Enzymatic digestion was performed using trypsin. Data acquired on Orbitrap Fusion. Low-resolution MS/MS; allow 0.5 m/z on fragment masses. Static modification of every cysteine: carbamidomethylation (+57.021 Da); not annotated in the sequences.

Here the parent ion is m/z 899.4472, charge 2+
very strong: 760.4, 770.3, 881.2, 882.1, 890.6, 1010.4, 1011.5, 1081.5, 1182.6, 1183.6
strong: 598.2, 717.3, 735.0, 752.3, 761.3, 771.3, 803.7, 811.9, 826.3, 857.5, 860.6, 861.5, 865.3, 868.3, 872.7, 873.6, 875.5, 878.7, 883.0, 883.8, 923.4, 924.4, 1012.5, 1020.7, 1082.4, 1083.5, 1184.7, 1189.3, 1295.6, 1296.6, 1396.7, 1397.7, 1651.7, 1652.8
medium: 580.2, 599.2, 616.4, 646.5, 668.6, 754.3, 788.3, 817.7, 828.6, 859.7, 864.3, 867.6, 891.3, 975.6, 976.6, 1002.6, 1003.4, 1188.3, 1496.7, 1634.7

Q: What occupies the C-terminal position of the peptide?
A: The residue is lysine (K).

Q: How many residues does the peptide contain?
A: Residues: 18.

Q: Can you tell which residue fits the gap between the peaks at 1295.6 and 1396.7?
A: Difference 101.1, in line with threonine (T) (residue mass 101.0).

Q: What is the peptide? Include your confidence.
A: AATSATLTASYNDLDGVK
Confidence: near certain, 99%

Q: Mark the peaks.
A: 760.4 (y7); 923.4 (y8); 1010.4 (y9); 1081.5 (y10); 1182.6 (y11); 1295.6 (y12); 1396.7 (y13); 828.6 (y16 2+); 616.4 (b7); 717.3 (b8); 788.3 (b9); 875.5 (b10); 1651.7 (b17); 598.2 (b7-H2O); 770.3 (b9-H2O); 857.5 (b10-H2O); 1634.7 (b17-NH3); 890.6 (precursor-H2O 2+); 599.2 (b7-H2O iso1); 761.3 (y7 iso1); 771.3 (b9-H2O iso1); 924.4 (y8 iso1); 1011.5 (y9 iso1); 1082.4 (y10 iso1); 1183.6 (y11 iso1); 1296.6 (y12 iso1); 1397.7 (y13 iso1); 1652.8 (b17 iso1)

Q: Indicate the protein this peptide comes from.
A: glutamate-1-semialdehyde 2,1-aminomutase (KP509_01G045800, A0A8T2VKA4), residues 238 to 255.

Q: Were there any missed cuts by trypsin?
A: None present.